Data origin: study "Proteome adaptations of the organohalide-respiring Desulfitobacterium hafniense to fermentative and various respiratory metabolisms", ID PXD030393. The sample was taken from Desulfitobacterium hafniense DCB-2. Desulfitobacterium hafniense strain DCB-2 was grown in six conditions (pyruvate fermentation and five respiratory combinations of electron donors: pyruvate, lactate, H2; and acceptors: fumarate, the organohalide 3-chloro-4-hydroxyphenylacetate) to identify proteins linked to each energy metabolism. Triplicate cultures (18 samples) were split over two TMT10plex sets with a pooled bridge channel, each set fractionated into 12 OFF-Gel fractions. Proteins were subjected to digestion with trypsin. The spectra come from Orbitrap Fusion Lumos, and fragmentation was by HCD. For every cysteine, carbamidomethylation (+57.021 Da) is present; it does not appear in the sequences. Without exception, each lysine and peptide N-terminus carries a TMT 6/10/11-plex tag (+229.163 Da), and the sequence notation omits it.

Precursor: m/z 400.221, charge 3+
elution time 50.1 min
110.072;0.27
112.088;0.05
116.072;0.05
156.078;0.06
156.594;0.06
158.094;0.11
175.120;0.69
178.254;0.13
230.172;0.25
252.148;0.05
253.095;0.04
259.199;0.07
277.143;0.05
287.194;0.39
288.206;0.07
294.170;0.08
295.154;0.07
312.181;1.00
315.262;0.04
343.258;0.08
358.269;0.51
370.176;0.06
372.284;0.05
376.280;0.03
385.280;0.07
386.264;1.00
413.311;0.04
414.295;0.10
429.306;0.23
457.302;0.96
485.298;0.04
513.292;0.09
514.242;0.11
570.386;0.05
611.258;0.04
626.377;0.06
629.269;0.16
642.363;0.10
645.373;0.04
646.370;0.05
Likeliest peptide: GVAIN(deam)SDHR
Certainty: 0.99
Also possible: n/a
Modified residues: deamidation on N5; Calculated mass: 1197.6305 Da; Taxon: Desulfitobacterium hafniense; Precursor neutral mass: 1197.641 Da; Stretches of unproven order: S6-D7
Peaks accounted for: H immonium at 110.07, R-NH3 immonium at 112.09, y2^2 at 156.59, y1-NH3 at 158.09, y1 at 175.12, tag ion at 230.17, int DH at 253.10, a1 at 259.20, b1 at 287.19, y2-H2O at 294.17, y2-NH3 at 295.15, y2 at 312.18, a2 at 358.27, b2 at 386.26, a3 at 429.31, b3 at 457.30, y4 at 514.24, b4 at 570.39, y5-H2O at 611.26, y5 at 629.27